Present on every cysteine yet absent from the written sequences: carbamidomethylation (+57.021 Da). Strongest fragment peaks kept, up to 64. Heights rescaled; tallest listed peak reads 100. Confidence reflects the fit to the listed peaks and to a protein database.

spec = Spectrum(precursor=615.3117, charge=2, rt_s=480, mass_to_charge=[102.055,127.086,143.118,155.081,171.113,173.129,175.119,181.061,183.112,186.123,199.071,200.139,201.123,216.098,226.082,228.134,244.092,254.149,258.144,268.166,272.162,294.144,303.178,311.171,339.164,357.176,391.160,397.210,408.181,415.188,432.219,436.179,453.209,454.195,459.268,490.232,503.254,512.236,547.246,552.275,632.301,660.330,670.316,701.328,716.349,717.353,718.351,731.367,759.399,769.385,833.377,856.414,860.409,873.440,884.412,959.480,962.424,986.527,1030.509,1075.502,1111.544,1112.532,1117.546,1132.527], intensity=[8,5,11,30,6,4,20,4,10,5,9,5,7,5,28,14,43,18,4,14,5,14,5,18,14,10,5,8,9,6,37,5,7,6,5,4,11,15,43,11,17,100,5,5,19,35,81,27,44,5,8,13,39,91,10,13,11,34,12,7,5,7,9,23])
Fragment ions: y1 at 175.119, y3 at 432.219, y4 at 547.246, y5 at 660.330, y6 at 759.399, y7 at 873.440, y8 at 986.527, b2 at 244.092, b3 at 357.176, y7-NH3 at 856.414, b2-H2O at 226.082, b3-H2O at 339.164, b4-H2O at 453.209, b4-NH3 at 454.195, b5-H2O at 552.275, a1 at 102.055, a2 at 216.098, NI-CO internal at 200.139, NI internal at 228.134
Hits:
- ENINVLDQER (high)
Mods: none | Molecular formula: C50H84N16O20 | Calculated monoisotopic mass: 1228.6048 Da | Explained intensity: 48%

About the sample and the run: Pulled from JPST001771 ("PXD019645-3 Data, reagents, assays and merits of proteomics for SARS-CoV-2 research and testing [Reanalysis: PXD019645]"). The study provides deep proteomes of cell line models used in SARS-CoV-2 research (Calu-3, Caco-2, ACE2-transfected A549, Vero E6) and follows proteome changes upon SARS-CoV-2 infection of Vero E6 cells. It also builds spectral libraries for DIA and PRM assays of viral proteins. Recorded for this sample: material: cells. The digestion used trypsin. The measurements were made on Orbitrap Fusion Lumos.